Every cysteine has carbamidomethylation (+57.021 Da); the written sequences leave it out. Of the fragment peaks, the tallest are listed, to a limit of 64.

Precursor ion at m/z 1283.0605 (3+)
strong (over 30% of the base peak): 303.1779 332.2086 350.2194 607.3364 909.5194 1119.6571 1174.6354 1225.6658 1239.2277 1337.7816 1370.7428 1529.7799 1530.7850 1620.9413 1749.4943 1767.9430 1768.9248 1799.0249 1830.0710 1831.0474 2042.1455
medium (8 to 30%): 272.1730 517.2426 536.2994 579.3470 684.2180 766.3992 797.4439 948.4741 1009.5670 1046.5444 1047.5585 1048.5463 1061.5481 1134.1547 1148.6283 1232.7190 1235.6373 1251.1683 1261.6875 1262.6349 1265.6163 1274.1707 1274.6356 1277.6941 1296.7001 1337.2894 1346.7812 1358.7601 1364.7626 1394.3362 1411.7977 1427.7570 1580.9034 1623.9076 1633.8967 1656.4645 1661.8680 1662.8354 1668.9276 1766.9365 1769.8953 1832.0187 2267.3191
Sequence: HIVWAPEDLLPVPLPKPDPVSSINLPLPPLIADQR
Confidence: 99%
Mods: none
Mass error: +3.9 ppm
Intensity explained: 60%
Bond coverage: 17 of 34
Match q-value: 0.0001
Protein: Zinc finger CCCH domain-containing protein 6 (ZC3H6, P61129)
Location: 876-910
Species: Homo sapiens
Measured neutral mass: 3846.160 Da
Order not fixed by the main ion series: H1-I2, P6-D8, P11-V12, P13-L14, P15-K16, P17-D18, P19-V20, S21-I23, P26-L27, P28-D33, Q34-R35
Fragment annotation: 303.1779 (y2); 332.2086 (b3-H2O); 350.2194 (b3); 536.2994 (b4); 579.3470 (a5); 607.3364 (b5); 909.5194 (y8); 948.4741 (b8); 1009.5670 (b18^2+); 1061.5481 (b9); 1119.6571 (y10); 1134.1547 (y21^2+); 1174.6354 (b10); 1232.7190 (y11); 1239.2277 (y23^2+); 1337.2894 (y25^2+); 1337.7816 (y25^2+ M+1); 1346.7812 (y12); 1364.7626 (b25^2+); 1370.7428 (b12); 1580.9034 (b14); 1620.9413 (y30^2+); 1633.8967 (y15); 1656.4645 (y31^2+); 1749.4943 (y32^2+); 1799.0249 (y33^2+); 1830.0710 (y17); 2042.1455 (y19); 2267.3191 (y21)

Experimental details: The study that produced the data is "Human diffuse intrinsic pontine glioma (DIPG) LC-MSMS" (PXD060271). organism=Homo sapiens. Digestion enzyme: trypsin. Acquired on Q Exactive HF with HCD.